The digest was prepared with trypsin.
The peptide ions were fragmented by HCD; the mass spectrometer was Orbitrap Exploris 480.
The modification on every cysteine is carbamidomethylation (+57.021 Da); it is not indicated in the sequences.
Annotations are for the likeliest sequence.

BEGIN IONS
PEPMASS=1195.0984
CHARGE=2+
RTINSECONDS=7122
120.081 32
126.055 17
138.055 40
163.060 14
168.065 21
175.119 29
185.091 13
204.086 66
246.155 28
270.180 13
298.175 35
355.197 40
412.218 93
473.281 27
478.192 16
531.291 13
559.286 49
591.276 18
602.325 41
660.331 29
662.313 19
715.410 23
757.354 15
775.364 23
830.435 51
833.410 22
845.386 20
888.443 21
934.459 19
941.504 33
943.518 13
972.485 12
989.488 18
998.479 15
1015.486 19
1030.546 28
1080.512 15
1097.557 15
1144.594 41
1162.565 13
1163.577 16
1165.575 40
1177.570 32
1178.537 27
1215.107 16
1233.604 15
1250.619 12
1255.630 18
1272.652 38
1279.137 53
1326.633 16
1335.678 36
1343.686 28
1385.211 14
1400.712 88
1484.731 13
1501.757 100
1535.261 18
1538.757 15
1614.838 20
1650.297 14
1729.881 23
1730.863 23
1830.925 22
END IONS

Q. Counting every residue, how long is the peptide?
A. A total of 23 residues.

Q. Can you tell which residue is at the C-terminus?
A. R = arginine.

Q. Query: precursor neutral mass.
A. Mass (neutral) 2388.182 Da, computed as (m/z − 1.00728) × 2.

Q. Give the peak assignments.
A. [(175.119, "y1 +R"), (246.155, "y2 +A"), (473.281, "y4 +NL"), (602.325, "y5 +E"), (715.410, "y6 +I"), (830.435, "y7 +D"), (943.518, "y8 +I"), (1030.546, "y9 +S"), (1144.594, "y10 +N"), (1272.652, "y11 +Q"), (1343.686, "y12 +A"), (1400.712, "y13 +G"), (1501.757, "y14 +T"), (1614.838, "y15 +I"), (1729.881, "y16 +D"), (1830.925, "y17 +T"), (185.091, "b2 +[+42.0106]-AA"), (298.175, "b3 +L"), (355.197, "b4 +G"), (412.218, "b5 +G"), (559.286, "b6 +F"), (660.331, "b7 +T"), (775.364, "b8 +D"), (888.443, "b9 +I"), (989.488, "b10 +T"), (1255.630, "y11-17"), (1484.731, "y14-17"), (757.354, "b8-18"), (270.180, "a3"), (531.291, "a6"), (120.081, "immonium F")]

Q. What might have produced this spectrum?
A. [+42.0106]-AALGGFTDITGAQNSIDIENLAR
Assignment confidence: confident

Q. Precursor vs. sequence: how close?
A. The calculated m/z is 1195.1033, so the error is -4.1 ppm.

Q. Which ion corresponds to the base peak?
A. The ion y14 gives the peak at m/z 1501.757; it corresponds to the last 14 residues (TGAQNSIDIENLAR), charge 1+.

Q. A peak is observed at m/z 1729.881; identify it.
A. m/z 1729.881, ion y16, the last 16 residues (DITGAQNSIDIENLAR), charge 1+.

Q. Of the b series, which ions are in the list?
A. b2, b3, b4, b5, b6, b7, b8, b9 and b10.